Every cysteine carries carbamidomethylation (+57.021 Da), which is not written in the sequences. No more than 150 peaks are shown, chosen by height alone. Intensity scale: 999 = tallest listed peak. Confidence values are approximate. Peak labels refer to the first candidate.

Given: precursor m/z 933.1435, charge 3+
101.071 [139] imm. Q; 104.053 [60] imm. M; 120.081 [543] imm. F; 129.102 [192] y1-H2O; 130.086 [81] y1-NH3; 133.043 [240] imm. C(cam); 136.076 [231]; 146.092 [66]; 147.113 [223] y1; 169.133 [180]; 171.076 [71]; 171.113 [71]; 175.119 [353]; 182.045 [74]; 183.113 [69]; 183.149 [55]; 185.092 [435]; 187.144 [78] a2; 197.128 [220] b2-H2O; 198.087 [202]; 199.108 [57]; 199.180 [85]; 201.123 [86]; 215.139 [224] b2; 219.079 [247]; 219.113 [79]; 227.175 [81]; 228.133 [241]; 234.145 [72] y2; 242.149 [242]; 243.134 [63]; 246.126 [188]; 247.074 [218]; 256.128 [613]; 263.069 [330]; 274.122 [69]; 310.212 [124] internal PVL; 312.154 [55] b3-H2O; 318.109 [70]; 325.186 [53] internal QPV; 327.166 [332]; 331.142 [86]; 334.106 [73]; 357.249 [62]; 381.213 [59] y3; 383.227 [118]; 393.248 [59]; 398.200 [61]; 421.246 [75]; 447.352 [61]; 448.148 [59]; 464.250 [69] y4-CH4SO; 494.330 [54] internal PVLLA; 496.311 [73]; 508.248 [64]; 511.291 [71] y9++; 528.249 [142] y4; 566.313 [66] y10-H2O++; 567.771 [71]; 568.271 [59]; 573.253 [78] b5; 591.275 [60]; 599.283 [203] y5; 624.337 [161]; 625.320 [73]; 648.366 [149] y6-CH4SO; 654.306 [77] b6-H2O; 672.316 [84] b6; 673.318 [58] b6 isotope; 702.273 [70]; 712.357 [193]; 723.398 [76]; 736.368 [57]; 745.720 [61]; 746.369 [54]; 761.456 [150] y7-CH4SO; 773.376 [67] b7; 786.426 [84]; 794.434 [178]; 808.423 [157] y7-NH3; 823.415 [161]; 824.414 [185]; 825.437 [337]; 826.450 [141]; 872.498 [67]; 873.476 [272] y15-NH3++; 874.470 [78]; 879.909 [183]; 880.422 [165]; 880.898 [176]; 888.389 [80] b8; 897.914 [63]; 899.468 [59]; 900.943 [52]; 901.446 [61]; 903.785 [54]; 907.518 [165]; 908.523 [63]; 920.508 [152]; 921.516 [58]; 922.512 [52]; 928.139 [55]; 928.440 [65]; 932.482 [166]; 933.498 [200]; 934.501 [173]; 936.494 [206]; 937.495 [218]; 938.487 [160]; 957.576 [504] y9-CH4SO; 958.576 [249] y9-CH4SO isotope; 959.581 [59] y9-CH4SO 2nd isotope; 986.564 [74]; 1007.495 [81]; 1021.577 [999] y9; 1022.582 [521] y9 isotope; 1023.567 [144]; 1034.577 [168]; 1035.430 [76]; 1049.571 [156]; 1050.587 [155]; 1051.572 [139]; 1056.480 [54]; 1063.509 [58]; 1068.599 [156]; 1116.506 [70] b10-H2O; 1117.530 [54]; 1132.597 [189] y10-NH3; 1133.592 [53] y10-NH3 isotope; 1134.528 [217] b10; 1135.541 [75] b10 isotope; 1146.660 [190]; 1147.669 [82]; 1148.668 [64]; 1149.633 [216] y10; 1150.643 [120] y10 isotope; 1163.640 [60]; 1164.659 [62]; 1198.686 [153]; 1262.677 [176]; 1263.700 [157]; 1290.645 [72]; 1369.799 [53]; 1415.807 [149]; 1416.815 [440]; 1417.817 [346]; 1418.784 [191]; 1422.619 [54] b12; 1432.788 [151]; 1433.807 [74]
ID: LTDQDVTDFVQCIIQPVLLAM(+15.99)FSK
P(correct): 99%
Modified residues: oxidation on M21
Error: +0.3 ppm
Source protein: Proteasome activator complex subunit 4 (PSME4, Q14997)
Location: 388-411

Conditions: Sampled organism(s): Homo sapiens. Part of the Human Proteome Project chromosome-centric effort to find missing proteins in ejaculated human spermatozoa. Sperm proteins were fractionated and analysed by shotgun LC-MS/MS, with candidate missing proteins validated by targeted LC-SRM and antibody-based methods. Conditions of this sample: material: ejaculated spermatozoa. Digestion was done with trypsin. Fragmented using HCD.